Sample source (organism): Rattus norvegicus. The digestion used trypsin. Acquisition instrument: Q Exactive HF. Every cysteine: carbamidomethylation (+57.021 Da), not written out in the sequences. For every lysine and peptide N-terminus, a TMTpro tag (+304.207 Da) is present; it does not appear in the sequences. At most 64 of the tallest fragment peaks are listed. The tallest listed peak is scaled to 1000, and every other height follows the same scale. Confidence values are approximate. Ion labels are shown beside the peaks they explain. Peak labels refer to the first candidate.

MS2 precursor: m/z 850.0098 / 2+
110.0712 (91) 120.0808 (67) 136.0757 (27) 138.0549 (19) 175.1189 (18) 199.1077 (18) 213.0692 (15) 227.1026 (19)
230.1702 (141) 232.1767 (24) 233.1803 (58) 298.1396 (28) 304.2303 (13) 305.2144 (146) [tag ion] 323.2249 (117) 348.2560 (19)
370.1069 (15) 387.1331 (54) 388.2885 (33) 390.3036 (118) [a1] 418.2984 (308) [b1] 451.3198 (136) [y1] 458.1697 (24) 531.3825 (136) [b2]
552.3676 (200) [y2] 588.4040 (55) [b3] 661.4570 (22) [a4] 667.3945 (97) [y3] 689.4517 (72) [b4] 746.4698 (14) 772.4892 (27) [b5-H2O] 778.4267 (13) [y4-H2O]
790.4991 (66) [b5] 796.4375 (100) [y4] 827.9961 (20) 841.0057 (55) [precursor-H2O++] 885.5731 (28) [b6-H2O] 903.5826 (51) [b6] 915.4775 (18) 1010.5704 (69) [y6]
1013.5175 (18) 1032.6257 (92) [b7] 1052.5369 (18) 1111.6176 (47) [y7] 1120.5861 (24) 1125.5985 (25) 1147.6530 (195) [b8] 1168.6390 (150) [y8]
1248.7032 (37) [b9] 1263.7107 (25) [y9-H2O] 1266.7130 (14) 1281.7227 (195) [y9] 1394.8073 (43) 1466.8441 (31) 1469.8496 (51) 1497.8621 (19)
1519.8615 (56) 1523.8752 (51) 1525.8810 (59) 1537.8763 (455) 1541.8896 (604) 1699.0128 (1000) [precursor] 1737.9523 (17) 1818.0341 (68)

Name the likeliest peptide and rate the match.
ILGTTLEDTK [99%]